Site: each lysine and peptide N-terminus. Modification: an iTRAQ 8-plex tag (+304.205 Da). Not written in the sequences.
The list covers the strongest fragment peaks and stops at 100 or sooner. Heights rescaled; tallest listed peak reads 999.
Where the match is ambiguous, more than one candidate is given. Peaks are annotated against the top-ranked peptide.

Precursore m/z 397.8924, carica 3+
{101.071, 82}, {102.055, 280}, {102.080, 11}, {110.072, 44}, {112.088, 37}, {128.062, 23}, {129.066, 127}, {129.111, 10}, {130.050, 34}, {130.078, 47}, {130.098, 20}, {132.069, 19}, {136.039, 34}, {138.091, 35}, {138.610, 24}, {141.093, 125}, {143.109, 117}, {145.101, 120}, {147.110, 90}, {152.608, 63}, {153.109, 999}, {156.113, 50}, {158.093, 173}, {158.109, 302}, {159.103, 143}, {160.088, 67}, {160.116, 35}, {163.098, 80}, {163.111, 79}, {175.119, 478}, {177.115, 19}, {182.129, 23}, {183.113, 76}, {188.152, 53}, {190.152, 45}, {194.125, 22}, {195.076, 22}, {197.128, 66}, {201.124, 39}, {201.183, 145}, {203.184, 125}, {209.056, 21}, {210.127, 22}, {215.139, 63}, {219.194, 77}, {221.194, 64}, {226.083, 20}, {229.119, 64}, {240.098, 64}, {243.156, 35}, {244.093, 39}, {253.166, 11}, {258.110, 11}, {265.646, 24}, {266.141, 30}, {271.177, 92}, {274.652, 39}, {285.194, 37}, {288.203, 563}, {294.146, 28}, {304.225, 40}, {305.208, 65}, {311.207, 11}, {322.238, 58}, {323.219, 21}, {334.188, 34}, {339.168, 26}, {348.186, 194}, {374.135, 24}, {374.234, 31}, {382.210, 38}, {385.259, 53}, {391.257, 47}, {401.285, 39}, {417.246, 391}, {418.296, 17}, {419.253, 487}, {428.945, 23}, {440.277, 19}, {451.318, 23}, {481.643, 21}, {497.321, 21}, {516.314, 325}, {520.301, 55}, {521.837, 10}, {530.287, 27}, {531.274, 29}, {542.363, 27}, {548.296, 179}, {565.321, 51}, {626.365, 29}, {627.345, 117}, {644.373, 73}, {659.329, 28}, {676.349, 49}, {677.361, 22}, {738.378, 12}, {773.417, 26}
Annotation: {"175.119": "y1 +R", "288.203": "y2 +I", "417.246": "y3 +E", "516.314": "y4 +V", "644.373": "y5 +Q", "773.417": "y6 +E", "419.253": "b1 +N", "548.296": "b2 +E", "158.093": "y1-NH3", "271.177": "y2-NH3", "626.365": "y5-H2O", "627.345": "y5-NH3", "530.287": "b2-H2O", "531.274": "b2-NH3", "659.329": "b3-NH3", "391.257": "a1", "520.301": "a2", "101.071": "immonium Q", "102.055": "immonium E", "112.088": "immonium R-NH3"}
Leading candidate: NEQVEIR
Certainty: secure
Elemental formula: C43[13C]7H86N15[15N]O17
Mass error: -0.7 ppm
Bond coverage: 6 of 6
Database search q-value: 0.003
Order taken from the database: none

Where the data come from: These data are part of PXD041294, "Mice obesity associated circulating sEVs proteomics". Sample details: organism: Mus musculus; strain: C57BL/6; material: circulating small extracellular vesicles from blood; extract: ultracentrifugation-purified small extracellular vesicles, tryptic peptides; diet: control diet and high fat diet samples mixed (iTRAQ). Digestion enzyme: trypsin. Which instrument? Q Exactive.